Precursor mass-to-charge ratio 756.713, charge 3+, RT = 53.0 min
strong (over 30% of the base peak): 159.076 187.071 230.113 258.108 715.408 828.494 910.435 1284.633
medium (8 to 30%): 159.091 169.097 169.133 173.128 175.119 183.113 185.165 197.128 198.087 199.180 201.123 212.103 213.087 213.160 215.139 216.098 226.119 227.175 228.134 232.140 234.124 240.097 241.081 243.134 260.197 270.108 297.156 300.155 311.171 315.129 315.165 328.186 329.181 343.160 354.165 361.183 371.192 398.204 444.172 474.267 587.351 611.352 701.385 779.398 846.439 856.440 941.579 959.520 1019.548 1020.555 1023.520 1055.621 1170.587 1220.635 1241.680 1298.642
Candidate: GEQELLNTVNFIMDEM(ox)KLK (secure)
Formula: C98H162N24O33S2
Calculated monoisotopic mass: 2267.1178 Da
Share of listed intensity explained: 32%
Bond coverage: 10 of 18
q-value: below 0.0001
Organism: Aliivibrio salmonicida
Neutral mass: 2267.117 Da
Order not shown by the fragments: G1-E2, L6-V9, D14-K17, L18-K19
Marked peaks:
mz,ion
187.071,b2
910.435,y7
159.076,a2
1284.633,y10
315.129,b3
1023.520,y8
1220.635,y10-CH4SO
779.398,y6
846.439,y7-CH4SO
444.172,b4
297.156,int. NTV-H2O
1170.587,y9
260.197,y2
311.171,int. LNT-H2O
329.181,int. LNT
371.192,int. QEL
856.440,y14 2+
315.165,int. NTV
959.520,y8-CH4SO
Probable second peptide in the scan: GNTGENLLQLLEGR (2+, m/z 757.40): y1 175.119, y2 232.140, y3 361.183, y4 474.267, y5 587.351, y6 715.408, y7 828.494, y8 941.579, y9 1055.621, y11 1241.680

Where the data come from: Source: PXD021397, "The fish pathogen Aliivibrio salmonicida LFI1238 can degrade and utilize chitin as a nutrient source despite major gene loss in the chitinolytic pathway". Source species: Aliivibrio salmonicida LFI1238. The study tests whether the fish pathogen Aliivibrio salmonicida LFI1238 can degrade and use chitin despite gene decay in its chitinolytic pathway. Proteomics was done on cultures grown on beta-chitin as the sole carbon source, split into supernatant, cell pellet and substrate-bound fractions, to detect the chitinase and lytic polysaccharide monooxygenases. The enzyme used for digestion was trypsin. Instrument: Q Exactive (fragmentation by HCD).